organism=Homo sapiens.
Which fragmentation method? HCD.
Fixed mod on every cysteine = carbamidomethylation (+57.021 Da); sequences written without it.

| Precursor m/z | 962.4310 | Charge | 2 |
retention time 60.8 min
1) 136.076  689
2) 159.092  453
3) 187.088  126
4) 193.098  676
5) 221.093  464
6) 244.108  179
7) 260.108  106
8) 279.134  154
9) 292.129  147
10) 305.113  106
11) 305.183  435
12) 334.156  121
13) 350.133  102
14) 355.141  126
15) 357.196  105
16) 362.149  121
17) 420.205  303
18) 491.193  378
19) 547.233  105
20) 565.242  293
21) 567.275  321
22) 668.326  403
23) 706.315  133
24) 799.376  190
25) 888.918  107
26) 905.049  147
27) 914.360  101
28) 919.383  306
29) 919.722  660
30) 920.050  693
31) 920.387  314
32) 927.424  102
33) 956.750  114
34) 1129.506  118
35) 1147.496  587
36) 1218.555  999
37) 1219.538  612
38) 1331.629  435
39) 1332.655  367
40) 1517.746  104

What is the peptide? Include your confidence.
- GYEGWLAGYQMTFDSAK, 99%

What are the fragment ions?
1218.555 (y11); 136.076 (Y immonium); 193.098 (a2); 1147.496 (y10); 221.093 (b2); 159.092 (W immonium); 305.183 (y3); 1331.629 (y12); 668.326 (y6); 567.275 (y5); 420.205 (y4); 565.242 (y10-H2O(2+)); 799.376 (y7); 244.108 (internal-GW); 292.129 (internal-YQ); 706.315 (b6); 1129.506 (y10-H2O); 260.108 (internal-QM); 927.424 (y8); 350.133 (b3)